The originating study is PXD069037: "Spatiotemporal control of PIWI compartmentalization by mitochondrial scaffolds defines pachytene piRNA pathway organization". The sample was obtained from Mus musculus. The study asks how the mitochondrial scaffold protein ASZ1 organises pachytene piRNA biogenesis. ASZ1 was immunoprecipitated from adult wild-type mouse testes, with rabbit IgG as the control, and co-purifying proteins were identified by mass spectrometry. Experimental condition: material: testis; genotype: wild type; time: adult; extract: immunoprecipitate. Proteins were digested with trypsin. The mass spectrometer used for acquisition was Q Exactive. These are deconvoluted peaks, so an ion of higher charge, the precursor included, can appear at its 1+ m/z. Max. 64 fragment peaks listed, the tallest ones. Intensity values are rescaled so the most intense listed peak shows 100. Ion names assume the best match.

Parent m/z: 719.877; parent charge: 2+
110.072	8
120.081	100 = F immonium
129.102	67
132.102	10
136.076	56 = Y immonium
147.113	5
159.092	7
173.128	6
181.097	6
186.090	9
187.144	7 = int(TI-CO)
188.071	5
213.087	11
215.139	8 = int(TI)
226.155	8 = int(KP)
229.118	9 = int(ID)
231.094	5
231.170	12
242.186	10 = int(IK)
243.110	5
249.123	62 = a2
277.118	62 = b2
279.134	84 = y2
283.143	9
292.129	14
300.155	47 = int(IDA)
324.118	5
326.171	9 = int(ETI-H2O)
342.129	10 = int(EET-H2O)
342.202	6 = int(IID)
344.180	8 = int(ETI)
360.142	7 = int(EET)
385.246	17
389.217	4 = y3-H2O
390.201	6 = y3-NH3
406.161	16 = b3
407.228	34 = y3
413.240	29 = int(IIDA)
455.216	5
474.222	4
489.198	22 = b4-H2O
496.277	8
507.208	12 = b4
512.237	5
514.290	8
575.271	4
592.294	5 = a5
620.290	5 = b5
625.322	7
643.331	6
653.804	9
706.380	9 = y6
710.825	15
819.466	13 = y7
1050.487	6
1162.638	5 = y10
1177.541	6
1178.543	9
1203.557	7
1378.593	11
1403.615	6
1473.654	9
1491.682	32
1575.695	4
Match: FEETIIDAIKPY, very high
Modified residues: none; Matched intensity: 64%; Measured neutral mass: 1437.739 Da; Termini: one end was not made by the enzyme